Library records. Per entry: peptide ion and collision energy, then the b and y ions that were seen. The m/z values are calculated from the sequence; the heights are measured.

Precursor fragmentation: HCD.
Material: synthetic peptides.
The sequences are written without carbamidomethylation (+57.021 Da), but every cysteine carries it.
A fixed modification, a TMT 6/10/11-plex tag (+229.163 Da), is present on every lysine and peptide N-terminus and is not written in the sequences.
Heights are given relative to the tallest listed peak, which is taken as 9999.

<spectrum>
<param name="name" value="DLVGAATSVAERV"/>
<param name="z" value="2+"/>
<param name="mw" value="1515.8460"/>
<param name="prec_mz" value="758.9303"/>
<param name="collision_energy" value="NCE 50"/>
<mass>118.086 274.187 345.197 403.230 458.281 474.267 557.350 573.336 614.371 685.408 756.445 857.493 960.511</mass>
<abundance>100 1100 9999 200 3601 400 1500 100 2300 2099 800 200 300</abundance>
<ion>"y1" "y2" "b1" "y3" "b2" "y4" "b3" "y5" "b4" "b5" "b6" "b7" "y10"</ion>
</spectrum>

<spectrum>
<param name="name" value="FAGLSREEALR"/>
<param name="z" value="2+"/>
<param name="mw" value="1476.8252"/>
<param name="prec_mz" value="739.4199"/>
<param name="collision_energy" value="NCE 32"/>
<mass>175.119 288.203 359.240 377.239 448.276 487.275 488.283 505.297 560.303 595.822 617.325 618.381 652.364 705.413 773.426 860.458 861.514 973.543 990.557 1030.564 1101.601 1119.600 1190.637 1303.721</mass>
<abundance>9999 384 4231 2693 1538 769 3076 769 1538 1538 1538 1538 2693 1153 769 384 1153 1153 1538 1538 1153 5000 1153 6923</abundance>
<ion>"y1" "y2" "y3" "b1" "b2" "y8^2+" "y4" "b3" "b8^2+" "b9^2+" "y5" "b4" "b10^2+" "b5" "y6" "y7" "b6" "y8" "b7" "y9" "y10" "b8" "b9" "b10"</ion>
</spectrum>

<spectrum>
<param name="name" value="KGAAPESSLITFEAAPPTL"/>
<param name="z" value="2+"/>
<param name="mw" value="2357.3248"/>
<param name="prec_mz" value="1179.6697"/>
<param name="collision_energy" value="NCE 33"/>
<mass>233.150 330.202 427.255 498.292 587.428 650.387 706.929 715.487 757.453 786.524 830.987 895.509 931.027 966.546 1012.619 1186.683 1299.767 1412.851 1861.047 1932.084</mass>
<abundance>400 1600 9999 200 300 1600 1600 300 1100 700 200 1300 800 200 200 100 200 300 100 100</abundance>
<ion>"y2" "y3" "y4" "y5" "b1" "b9^2+" "b10^2+" "b3" "b11^2+" "b4" "b12^2+" "b13^2+" "b14^2+" "b15^2+" "b6" "b8" "b9" "b10" "b14" "b15"</ion>
</spectrum>

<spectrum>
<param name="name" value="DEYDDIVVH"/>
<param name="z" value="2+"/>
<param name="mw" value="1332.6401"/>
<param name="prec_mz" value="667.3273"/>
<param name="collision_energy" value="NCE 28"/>
<mass>156.077 255.145 345.197 354.214 467.298 474.240 582.325 637.303 752.330 867.357 980.441 1079.509 1178.578</mass>
<abundance>9999 3999 300 600 500 400 300 400 1400 7900 7699 9599 6401</abundance>
<ion>"y1" "y2" "b1" "y3" "y4" "b2" "y5" "b3" "b4" "b5" "b6" "b7" "b8"</ion>
</spectrum>

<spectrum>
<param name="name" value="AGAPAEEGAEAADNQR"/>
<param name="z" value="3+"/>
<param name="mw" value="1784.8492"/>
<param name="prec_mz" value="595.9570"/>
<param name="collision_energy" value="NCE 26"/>
<mass>175.119 301.207 302.146 303.178 402.186 417.220 429.266 437.704 466.215 526.319 530.736 532.247 597.356 603.284 674.322 726.398 803.364 855.441 874.401 912.462 931.423 983.500 1060.465 1112.542</mass>
<abundance>741 247 123 741 370 2345 5183 370 494 370 247 4689 6172 8516 9999 7281 6419 3333 1852 3209 3827 1728 1111 494</abundance>
<ion>"y1" "b1" "y5^2+" "y2" "y7^2+" "y3" "b3" "y8^2+" "y9^2+" "b4" "y10^2+" "y4" "b5" "y5" "y6" "b6" "y7" "b7" "y8" "b8" "y9" "b9" "y10" "b10"</ion>
</spectrum>

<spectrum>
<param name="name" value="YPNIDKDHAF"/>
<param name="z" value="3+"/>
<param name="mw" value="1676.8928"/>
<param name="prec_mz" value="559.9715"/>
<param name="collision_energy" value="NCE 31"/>
<mass>166.086 237.123 374.182 393.234 423.737 489.209 490.286 595.353 604.329 643.341 652.866 717.413 721.396 832.440 846.467 961.494</mass>
<abundance>500 400 500 1500 300 100 200 1500 1999 700 9999 200 1000 900 200 400</abundance>
<ion>"y1" "y2" "y3" "b1" "y5^2+" "y4" "b2" "b6^2+" "b3" "y9^2+" "b7^2+" "b4" "b8^2+" "b5" "y5" "y6"</ion>
</spectrum>

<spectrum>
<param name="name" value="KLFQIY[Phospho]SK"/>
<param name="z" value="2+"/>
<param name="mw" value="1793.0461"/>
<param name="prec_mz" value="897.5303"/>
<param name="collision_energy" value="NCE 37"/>
<mass>376.276 463.308 488.323 544.865 587.428 666.380 700.512 706.337 819.422 847.581 975.639 1088.723 1094.548 1207.633 1331.753 1418.785</mass>
<abundance>3899 3501 1200 900 9999 500 4699 3100 2300 3401 4799 2300 2099 1899 500 300</abundance>
<ion>"y1" "y2" "b4^2+" "b5^2+" "b1" "b6^2+" "b2" "y3" "y4" "b3" "b4" "b5" "y6" "y7" "b6" "b7"</ion>
</spectrum>